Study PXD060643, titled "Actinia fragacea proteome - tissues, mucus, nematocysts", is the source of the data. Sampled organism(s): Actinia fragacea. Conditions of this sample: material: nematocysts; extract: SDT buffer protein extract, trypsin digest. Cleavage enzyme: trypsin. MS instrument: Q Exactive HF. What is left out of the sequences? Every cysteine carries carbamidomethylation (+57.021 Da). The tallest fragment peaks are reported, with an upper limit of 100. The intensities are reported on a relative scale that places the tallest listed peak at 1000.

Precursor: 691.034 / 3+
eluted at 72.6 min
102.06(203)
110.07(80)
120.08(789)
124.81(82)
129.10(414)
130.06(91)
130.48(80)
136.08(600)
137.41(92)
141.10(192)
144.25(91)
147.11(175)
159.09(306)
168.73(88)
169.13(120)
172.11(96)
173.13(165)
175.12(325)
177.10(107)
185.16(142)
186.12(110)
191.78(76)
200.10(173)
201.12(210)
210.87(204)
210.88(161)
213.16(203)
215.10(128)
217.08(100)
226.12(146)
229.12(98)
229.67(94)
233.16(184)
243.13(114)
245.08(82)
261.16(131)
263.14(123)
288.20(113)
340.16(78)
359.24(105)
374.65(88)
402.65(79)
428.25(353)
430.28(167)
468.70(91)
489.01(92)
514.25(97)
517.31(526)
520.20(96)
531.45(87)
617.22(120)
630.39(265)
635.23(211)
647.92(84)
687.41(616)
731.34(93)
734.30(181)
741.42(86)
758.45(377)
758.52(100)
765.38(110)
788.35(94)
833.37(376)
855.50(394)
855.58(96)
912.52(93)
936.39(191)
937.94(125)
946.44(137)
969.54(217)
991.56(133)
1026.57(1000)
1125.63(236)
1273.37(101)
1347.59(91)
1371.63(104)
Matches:
- FGDEADVVIVGGGPAGLSAAIR (prob. 99%)
Modified residues: none
Formula: C91H147N25O30
Cleavages seen: 17 of 21
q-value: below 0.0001
Protein match: Electron transfer flavoprotein-ubiquinone oxidoreductase (LOC116286884, A0A6P8H0X8)
Residues the ladder does not order: F1-A5
Identified fragments:
* 102.06 = E immonium
* 120.08 = F immonium
* 173.13 = int(LS-CO)
* 175.12 = y1+
* 177.10 = a2+
* 185.16 = int(VI-CO)
* 201.12 = int(LS)
* 213.16 = int(VI)
* 215.10 = int(DV)
* 217.08 = int(DE-CO)
* 226.12 = int(GPA)
* 245.08 = int(DE)
* 288.20 = y2+
* 359.24 = y3+
* 428.25 = y9++
* 430.28 = y4+
* 517.31 = y5+
* 520.20 = b5+
* 617.22 = b6-H2O+
* 630.39 = y6+
* 635.23 = b6+
* 687.41 = y7+
* 734.30 = b7+
* 741.42 = y8-NH3+
* 758.45 = y8+
* 833.37 = b8+
* 855.50 = y9+
* 912.52 = y10+
* 946.44 = b9+
* 969.54 = y11+
* 1026.57 = y12+
* 1125.63 = y13+